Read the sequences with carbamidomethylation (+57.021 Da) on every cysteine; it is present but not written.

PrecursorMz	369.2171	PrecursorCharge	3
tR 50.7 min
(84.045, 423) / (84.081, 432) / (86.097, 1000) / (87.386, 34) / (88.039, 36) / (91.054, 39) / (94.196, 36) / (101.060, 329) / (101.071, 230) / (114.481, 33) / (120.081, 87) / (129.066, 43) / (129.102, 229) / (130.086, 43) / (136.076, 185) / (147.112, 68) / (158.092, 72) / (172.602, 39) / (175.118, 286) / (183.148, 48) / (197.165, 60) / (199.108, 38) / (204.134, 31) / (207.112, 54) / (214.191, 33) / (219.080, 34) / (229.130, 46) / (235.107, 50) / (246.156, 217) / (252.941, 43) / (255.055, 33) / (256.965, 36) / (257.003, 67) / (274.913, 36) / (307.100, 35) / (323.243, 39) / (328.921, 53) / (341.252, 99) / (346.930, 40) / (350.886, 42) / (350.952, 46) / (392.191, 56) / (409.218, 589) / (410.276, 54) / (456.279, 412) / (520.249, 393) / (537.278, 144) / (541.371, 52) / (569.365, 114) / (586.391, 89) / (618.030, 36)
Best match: KLVDIQYAR (near certain, 99%)
Modified residues: none; Calculated monoisotopic mass: 1104.6291 Da; Mass error: +0.3 ppm; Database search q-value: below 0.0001; From protein: UvrABC system protein B (uvrB, A0ABM5M1J6); Taxon: Bacillus atrophaeus; Measured neutral mass: 1104.629 Da; Residues whose order the peaks leave open: K1-V3
Fragment matches:
m/z 175.118: y1
m/z 246.156: y2
m/z 409.218: y3
m/z 537.278: y4
m/z 341.252: b3
m/z 456.279: b4
m/z 569.365: b5
m/z 158.092: y1-NH3
m/z 229.130: y2-NH3
m/z 392.191: y3-NH3
m/z 520.249: y4-NH3
m/z 323.243: b3-H2O
m/z 214.191: a2
m/z 541.371: a5
m/z 207.112: YA-CO internal
m/z 235.107: YA internal
m/z 84.045: immonium Q-NH3
m/z 84.081: immonium K-NH3
m/z 86.097: immonium L/I
m/z 88.039: immonium D
m/z 101.071: immonium Q
m/z 136.076: immonium Y

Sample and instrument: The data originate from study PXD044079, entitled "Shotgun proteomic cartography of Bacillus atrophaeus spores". This sample is of Bacillus atrophaeus ATCC 9372 origin. Experimental condition: strain: ATCC 9372; material: spores; extract: SDS-PAGE single band, trypsin digest. For digestion, trypsin was used. The spectra were recorded on Q Exactive HF.